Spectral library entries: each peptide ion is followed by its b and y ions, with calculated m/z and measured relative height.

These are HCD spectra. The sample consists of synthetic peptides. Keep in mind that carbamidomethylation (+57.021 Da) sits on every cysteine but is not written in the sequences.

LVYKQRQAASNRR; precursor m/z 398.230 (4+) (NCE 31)
175.119 : 5.0 y1+
213.160 : 3.0 b2+
362.867 : 3.0 y9+++
401.718 : 1.0 y7++
405.566 : 11.0 y10+++
459.920 : 100.0 y11+++
492.943 : 39.0 y12+++
543.797 : 2.0 y9++
607.845 : 3.0 y10++
689.377 : 1.0 y11++

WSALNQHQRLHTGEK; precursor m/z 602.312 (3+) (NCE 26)
147.113 : 6.0 y1+
274.119 : 12.0 b2+
333.177 : 3.0 y3+
345.156 : 4.0 b3+
434.225 : 3.0 y4+
484.767 : 4.0 y8++
553.297 : 3.0 y9++
571.283 : 3.0 y5+
617.326 : 5.0 y10++
617.826 : 3.0 b10++
674.347 : 25.0 y11++
684.367 : 2.0 y6+
700.341 : 2.0 b6+
730.889 : 26.0 y12++
736.879 : 3.0 b12++
765.390 : 4.0 b13++
766.408 : 95.0 y13++
809.924 : 100.0 y14++
829.911 : 8.0 b14++

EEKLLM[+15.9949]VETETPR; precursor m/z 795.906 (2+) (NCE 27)
175.119 : 7.1 y1+
272.172 : 19.0 y2+
373.219 : 21.4 y3+
387.187 : 11.9 b3+
500.271 : 45.2 b4+
603.310 : 23.8 y5+
613.356 : 28.6 b5+
666.863 : 100.0 y11++
731.385 : 31.0 y12++
732.352 : 52.4 y6+
831.421 : 54.8 y7+
978.456 : 81.0 y8+
1091.540 : 88.1 y9+
1204.624 : 47.6 y10+

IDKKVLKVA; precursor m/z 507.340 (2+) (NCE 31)
189.123 : 25.0 y2+
229.118 : 16.0 b2+
317.218 : 8.0 y3+
393.284 : 67.0 y7++
413.281 : 31.0 b7++
430.302 : 6.0 y4+
450.797 : 26.0 y8++
462.816 : 100.0 b8++
485.308 : 5.0 b4+
529.371 : 9.0 y5+
584.377 : 13.0 b5+
657.466 : 16.0 y6+
697.461 : 14.0 b6+
785.561 : 13.0 y7+
825.556 : 13.0 b7+
900.588 : 7.0 y8+